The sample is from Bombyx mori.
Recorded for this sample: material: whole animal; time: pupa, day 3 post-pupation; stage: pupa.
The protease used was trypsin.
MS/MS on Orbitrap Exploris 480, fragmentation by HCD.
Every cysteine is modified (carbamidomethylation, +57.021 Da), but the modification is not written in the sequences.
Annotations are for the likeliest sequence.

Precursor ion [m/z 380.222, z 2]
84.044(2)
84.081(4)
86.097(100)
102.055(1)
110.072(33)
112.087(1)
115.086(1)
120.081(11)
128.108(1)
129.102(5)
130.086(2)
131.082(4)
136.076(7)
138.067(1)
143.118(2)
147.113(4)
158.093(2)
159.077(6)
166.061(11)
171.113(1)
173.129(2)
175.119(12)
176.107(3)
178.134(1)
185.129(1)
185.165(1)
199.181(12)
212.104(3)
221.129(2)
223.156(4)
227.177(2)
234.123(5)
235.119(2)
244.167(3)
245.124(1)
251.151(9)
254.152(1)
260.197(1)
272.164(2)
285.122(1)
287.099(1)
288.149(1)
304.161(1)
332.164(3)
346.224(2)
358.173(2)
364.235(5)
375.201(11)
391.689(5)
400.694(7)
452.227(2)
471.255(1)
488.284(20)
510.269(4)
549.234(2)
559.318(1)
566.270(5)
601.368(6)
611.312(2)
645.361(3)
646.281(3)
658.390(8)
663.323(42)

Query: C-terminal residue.
Arginine, R.

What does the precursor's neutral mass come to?
Result 758.429 Da; calc: (m/z − 1.00728) × 2.

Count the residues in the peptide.
Residue count: 7.

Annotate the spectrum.
84.044 -> Imm-E-H2O | 86.097 -> Imm-L/I | 102.055 -> Imm-E | 112.087 -> Imm-R-NH3 | 131.082 -> a2 | 143.118 -> internal GL-CO | 158.093 -> y1-NH3 | 159.077 -> b2 | 171.113 -> internal GL | 175.119 -> y1 | 185.129 -> internal LA | 199.181 -> internal LL-CO | 227.177 -> internal LL | 244.167 -> a3 | 254.152 -> b3-H2O | 272.164 -> b3 | 304.161 -> y2 | 358.173 -> y3-NH3 | 375.201 -> y3 | 471.255 -> y4-NH3 | 488.284 -> y4 | 601.368 -> y5 | 658.390 -> y6

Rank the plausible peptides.
TGLLAER
ID confidence: 0.99

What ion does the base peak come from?
m/z 86.097 is labelled Imm-L/I, which refers to the immonium ion of leucine or isoleucine.

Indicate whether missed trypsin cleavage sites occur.
No, none.

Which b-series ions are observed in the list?
b2 and b3.